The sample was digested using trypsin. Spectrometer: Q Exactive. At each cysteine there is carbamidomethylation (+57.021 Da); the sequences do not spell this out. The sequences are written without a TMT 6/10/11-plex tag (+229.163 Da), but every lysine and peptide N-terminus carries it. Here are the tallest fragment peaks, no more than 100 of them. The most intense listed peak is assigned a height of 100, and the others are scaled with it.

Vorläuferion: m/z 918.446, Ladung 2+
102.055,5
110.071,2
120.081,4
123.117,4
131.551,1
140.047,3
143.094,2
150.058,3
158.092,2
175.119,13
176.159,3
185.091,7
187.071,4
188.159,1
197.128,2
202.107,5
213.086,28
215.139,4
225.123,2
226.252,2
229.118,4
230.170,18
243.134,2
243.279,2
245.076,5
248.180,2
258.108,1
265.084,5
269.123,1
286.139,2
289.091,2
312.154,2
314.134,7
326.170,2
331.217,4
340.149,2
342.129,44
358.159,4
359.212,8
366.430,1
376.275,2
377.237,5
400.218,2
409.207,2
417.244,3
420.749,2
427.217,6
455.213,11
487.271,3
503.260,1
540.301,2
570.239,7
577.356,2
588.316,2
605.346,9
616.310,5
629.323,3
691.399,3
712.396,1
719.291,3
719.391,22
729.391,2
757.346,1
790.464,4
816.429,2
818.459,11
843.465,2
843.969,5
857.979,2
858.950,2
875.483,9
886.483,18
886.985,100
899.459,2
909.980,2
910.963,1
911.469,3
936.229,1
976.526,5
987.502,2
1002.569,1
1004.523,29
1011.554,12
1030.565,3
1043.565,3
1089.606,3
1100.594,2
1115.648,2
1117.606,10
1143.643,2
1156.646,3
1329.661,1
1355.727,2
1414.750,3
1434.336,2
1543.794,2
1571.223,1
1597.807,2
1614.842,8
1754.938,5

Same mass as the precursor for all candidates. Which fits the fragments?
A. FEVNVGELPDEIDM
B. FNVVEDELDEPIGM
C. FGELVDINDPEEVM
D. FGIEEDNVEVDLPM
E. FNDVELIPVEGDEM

A fits best. The matched b and y ions number 10 for A, 3 for B, 4 for C, 2 for D and 2 for E.

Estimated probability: 90%
Peak identities: 150.06 y(1) | 265.08 y(2) | 719.29 y(6) | 377.24 b(1) | 605.35 b(3) | 719.39 b(4) | 818.46 b(5) | 875.48 b(6) | 1004.52 b(7) | 1117.61 b(8) | 987.50 b(7)-17 | 577.36 a(3) | 691.40 a(4) | 790.46 a(5) | 976.53 a(7) | 1089.61 a(8) | 102.06 immonium E | 120.08 immonium F | 230.17 cleaved tag